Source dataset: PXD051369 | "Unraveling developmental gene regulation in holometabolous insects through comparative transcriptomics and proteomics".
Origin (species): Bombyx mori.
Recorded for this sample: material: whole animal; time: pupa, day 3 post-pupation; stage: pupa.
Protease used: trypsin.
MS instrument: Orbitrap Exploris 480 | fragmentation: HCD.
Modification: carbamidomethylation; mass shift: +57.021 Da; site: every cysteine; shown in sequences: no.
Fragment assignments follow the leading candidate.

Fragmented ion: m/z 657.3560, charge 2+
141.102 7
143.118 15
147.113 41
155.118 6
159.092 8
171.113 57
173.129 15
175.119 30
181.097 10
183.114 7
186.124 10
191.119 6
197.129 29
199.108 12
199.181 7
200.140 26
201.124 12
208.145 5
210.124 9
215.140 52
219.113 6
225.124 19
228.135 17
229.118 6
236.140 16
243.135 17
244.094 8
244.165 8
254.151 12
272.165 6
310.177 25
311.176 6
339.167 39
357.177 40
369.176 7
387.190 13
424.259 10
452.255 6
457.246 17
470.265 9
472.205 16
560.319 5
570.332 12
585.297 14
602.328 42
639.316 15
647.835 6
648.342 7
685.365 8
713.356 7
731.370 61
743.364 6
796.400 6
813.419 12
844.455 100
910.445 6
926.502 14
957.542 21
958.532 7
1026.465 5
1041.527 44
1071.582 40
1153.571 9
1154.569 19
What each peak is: 175.119: y1 +R; 602.328: y5; 731.370: y6 +E; 844.455: y7 +L; 957.542: y8 +I; 1071.582: y9 +N; 243.135: b2 +EI; 357.177: b3 +N; 470.265: b4 +I; 585.297: y5-NH3; 713.356: y6-H2O; 225.124: b2-H2O; 339.167: b3-H2O; 452.255: b4-H2O; 215.140: a2; 200.140: internal-IN-CO; 228.135: internal-IN
Suggested sequence: EINILEGQLER (confidence 99%)
Modifications: none | Explained intensity: 48% | Order not fixed by the main ion series: E1-I2, G7-E10